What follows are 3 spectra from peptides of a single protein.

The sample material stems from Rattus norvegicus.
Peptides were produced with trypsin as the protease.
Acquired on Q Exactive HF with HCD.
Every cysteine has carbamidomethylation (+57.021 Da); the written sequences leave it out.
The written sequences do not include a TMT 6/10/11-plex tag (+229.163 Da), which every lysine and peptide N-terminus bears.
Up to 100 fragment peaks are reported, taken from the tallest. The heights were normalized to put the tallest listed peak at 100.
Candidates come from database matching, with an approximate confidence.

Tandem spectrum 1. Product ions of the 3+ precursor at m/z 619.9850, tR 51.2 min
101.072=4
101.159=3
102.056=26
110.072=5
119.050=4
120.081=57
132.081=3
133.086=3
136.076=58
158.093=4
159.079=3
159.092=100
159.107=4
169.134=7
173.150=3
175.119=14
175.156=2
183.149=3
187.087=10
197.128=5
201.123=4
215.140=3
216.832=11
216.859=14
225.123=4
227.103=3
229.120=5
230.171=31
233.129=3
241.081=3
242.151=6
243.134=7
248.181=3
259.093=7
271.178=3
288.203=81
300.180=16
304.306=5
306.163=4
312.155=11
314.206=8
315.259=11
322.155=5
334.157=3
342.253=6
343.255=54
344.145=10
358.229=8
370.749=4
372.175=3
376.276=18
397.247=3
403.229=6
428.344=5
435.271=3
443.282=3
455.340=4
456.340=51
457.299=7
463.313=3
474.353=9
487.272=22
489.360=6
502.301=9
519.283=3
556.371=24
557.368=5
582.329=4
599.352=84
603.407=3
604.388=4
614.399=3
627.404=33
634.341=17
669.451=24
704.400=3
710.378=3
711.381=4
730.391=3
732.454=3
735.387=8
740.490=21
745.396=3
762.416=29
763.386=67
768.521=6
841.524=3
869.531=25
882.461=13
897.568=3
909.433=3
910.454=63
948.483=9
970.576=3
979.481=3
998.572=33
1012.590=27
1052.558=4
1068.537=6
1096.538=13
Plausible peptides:
1. QEFEFWYPVDLR 99%
Fragment annotation:
ion	m/z
immonium W	159.092
y5	599.352
y2	288.203
b4	763.386
b5	910.454
immonium Y	136.076
immonium F	120.081
tag ion	230.171
y6	762.416
immonium E	102.056
b2	487.272
b3	634.341
y5++	300.180
y1	175.119
a5	882.461
b6	1096.538
int. PVD	312.155
y4	502.301
b1	358.229
a4	735.387
int. PV-CO	169.134
y3	403.229
a6	1068.537
int. DL	229.120
int. PV	197.128
y5-NH3	582.329
int. DL-CO	201.123
immonium Q	101.072
y1-NH3	158.093
int. FW	334.157
y2-NH3	271.178
y6-NH3	745.396

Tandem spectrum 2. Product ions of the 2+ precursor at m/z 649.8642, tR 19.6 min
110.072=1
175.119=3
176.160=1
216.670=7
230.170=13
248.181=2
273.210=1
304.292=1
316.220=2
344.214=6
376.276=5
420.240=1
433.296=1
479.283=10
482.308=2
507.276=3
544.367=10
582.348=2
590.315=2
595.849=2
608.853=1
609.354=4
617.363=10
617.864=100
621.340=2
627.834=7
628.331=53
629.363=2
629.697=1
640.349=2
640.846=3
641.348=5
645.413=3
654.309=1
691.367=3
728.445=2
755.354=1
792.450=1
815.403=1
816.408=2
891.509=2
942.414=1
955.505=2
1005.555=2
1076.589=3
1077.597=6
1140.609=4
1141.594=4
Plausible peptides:
1. NYM[Oxidation]TPAK 99%
Fragment annotation:
ion	m/z
prec-CH4SO++	617.864
tag ion	230.170
y3	544.367
a2	479.283
b1	344.214
y1	376.276
prec-NH3++	641.348
prec-H2O++	640.846
y4	645.413
b2	507.276
b3-CH4SO	590.315
a1	316.220
y6-CH4SO	891.509
y6	955.505
b4	755.354
b3	654.309
y5	792.450

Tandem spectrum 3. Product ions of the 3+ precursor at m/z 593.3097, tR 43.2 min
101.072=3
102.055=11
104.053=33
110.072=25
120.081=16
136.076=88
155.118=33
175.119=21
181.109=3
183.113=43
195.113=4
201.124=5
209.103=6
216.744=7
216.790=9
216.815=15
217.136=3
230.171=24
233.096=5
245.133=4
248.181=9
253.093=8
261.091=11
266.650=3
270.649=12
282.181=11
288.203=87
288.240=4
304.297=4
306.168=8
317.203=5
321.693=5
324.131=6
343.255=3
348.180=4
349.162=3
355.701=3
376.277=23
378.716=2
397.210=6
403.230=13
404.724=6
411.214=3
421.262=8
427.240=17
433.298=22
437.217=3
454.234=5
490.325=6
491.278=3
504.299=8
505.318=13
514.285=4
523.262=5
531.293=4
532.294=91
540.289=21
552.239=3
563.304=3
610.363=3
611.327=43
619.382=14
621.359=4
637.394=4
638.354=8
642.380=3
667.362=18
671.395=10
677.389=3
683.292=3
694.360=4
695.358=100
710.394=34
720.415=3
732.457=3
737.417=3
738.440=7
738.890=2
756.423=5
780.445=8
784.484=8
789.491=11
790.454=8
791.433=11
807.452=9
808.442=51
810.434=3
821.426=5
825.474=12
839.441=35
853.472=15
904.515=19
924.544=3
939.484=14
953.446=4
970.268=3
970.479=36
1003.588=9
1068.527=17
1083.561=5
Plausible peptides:
1. SSQYLMEVAHDLR 99%
Fragment annotation:
ion	m/z
b4	695.358
b3	532.294
immonium Y	136.076
y2	288.203
b5	808.442
y5	611.327
y8	970.479
y7	839.441
y6	710.394
immonium M	104.053
immonium H	110.072
tag ion	230.171
y1	175.119
y4	540.289
a4	667.362
b7	1068.527
b6	939.484
y3	403.230
y4++	270.649
int. ME	261.091
immonium E	102.055
a3	504.299
a5	780.445
y5++	306.168
int. HD	253.093
int. AHD	324.131
int. AH	209.103
y9	1083.561
y4-NH3	523.262
y7-H2O	821.426
int. ME-CO	233.096
b1	317.203
int. LM	245.133
b3-H2O	514.285
y8-NH3	953.446
int. LM-CO	217.136
y7-H2O++	411.214
int. EVAH	437.217
y6++	355.701
int. AH-CO	181.109
immonium Q	101.072

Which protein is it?
Leucine--tRNA ligase, cytoplasmic (Lars1, Q5PPJ6).

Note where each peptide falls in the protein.
QEFEFWYPVDLR (662-673), SSQYLMEVAHDLR (900-912), NYMTPAK (917-923).

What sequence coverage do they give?
Sequence coverage: 32/1178 residues, 3%.